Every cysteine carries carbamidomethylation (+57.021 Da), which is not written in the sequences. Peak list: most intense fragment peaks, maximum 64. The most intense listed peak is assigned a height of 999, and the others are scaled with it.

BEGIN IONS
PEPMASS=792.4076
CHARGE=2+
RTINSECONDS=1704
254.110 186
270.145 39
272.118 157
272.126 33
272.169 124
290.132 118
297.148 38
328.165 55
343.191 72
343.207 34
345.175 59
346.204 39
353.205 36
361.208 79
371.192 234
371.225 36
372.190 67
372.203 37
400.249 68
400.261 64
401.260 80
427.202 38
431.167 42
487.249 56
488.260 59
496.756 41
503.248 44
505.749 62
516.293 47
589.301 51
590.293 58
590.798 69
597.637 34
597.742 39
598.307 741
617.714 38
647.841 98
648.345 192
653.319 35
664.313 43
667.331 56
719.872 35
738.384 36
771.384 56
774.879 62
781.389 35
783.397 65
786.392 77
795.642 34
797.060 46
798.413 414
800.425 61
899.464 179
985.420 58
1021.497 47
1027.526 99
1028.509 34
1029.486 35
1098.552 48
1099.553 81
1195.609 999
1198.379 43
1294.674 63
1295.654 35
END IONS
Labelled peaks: 272.169 y2 +PR, 400.261 y3 +K, 798.413 y6 +PWD, 899.464 y7 +T, 1027.526 y8 +Q, 1098.552 y9 +A, 1195.609 y10 +P, 598.307 y10²⁺, 1294.674 y11 +V, 647.841 y11²⁺, 290.132 b3 +STT, 786.392 b8, 781.389 y6-NH3, 505.749 y8-NH3²⁺, 589.301 y10-H2O²⁺, 272.118 b3-H2O, 371.192 b4-H2O, 667.331 b7-H2O, 783.397 prec-H2O²⁺
Suggested sequence: STTVPAQTPWDKPR
Posterior probability: 99%
Modifications: none
Cleavages seen: 8 of 13
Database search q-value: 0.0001
Neutral mass: 1582.801 Da
Cleavage: one end was not made by the enzyme

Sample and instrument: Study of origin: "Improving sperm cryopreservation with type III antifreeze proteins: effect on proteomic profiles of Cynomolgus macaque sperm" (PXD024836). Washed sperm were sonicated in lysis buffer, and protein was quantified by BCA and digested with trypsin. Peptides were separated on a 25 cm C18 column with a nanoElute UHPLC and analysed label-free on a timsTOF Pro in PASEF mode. Recorded for this sample: organism: Macaca fascicularis; material: sperm. Digested with trypsin. The measurements were made on timsTOF Pro.